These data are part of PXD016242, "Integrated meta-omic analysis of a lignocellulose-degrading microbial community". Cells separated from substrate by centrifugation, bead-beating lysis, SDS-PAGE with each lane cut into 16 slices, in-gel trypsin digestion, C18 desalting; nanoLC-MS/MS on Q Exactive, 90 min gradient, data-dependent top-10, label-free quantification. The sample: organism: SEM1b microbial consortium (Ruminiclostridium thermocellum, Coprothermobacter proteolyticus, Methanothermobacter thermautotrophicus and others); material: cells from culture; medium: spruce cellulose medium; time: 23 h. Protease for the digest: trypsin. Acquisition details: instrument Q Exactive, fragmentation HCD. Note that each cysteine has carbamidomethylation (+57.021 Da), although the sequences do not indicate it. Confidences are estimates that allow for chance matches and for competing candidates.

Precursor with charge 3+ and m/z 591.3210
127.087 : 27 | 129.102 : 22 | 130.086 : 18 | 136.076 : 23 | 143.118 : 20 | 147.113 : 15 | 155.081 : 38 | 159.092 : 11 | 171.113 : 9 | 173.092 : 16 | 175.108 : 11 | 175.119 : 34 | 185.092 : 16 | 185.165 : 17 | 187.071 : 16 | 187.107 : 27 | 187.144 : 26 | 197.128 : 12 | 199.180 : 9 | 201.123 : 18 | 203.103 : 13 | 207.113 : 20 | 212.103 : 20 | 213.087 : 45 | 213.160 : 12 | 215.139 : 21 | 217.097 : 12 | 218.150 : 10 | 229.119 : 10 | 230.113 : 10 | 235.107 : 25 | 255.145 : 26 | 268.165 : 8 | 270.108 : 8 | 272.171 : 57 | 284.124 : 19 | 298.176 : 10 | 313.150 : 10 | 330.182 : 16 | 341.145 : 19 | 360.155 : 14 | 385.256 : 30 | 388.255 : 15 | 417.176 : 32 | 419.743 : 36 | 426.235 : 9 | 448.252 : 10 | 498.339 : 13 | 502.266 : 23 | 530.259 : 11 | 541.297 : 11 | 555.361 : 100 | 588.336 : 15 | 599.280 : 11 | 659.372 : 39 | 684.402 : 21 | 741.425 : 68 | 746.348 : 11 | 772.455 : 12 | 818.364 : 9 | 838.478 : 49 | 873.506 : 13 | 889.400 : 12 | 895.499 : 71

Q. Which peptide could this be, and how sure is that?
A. FSIPDFGIGPGEGIIPR (prob. 99%)

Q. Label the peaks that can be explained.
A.
int(GP-CO): 127.087
int(GI-CO): 143.118
int(GP): 155.081
int(GI): 171.113
y1: 175.119
int(PD-CO): 185.092
int(GE): 187.071
int(SI): 201.123
a2: 207.113
int(GPG): 212.103
int(PD): 213.087
b2-H2O: 217.097
b2: 235.107
y2-NH3: 255.145
int(IGP): 268.165
y2: 272.171
int(PGE): 284.124
int(SIP): 298.176
b3-H2O: 330.182
int(GPGE): 341.145
int(PDF): 360.155
y3: 385.256
int(PDFG): 417.176
y8(2+): 419.743
y9(2+): 448.252
y4: 498.339
int(PDFGI): 530.259
y5: 555.361
y6: 684.402
y7: 741.425
b7-H2O: 746.348
y8: 838.478
y9: 895.499

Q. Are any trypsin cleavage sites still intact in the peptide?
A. Missed sites: 0.